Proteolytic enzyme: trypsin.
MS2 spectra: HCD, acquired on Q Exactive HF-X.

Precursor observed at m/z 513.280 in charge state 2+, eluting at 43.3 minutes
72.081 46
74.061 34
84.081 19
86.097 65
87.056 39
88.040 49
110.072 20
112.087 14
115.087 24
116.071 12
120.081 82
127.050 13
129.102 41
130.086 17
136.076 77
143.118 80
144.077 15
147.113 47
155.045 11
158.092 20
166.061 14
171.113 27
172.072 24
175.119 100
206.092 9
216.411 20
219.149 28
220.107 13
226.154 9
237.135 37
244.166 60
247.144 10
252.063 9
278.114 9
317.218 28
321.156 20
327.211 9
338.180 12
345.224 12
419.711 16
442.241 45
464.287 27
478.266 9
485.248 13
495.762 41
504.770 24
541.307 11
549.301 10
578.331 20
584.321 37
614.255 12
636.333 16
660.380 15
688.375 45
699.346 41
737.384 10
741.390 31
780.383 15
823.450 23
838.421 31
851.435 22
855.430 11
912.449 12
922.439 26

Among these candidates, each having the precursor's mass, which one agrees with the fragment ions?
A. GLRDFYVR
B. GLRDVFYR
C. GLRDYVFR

GLRDVFYR, choice B.

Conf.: almost certain, 99%
Marked peaks: 72.081 [imm. V], 86.097 [imm. L/I], 88.040 [imm. D], 112.087 [imm. R-NH3], 120.081 [imm. F], 136.076 [imm. Y], 143.118 [a2], 158.092 [y1-NH3], 171.113 [b2], 175.119 [y1], 219.149 [internal-VF-CO], 247.144 [internal-VF], 321.156 [y2-NH3], 327.211 [b3], 338.180 [y2], 419.711 [y6-NH3^2+], 442.241 [b4], 485.248 [y3], 504.770 [parent-NH3^2+], 541.307 [b5], 584.321 [y4], 660.380 [a6], 688.375 [b6], 699.346 [y5], 838.421 [y6-NH3], 851.435 [b7], 855.430 [y6]
Another precursor seems to contribute: NGNYNFGLK (2+, m/z 513.75): 147.113 [y1], 172.072 [b2], 317.218 [y3], 464.287 [y4], 578.331 [y5], 741.390 [y6], 912.449 [y8]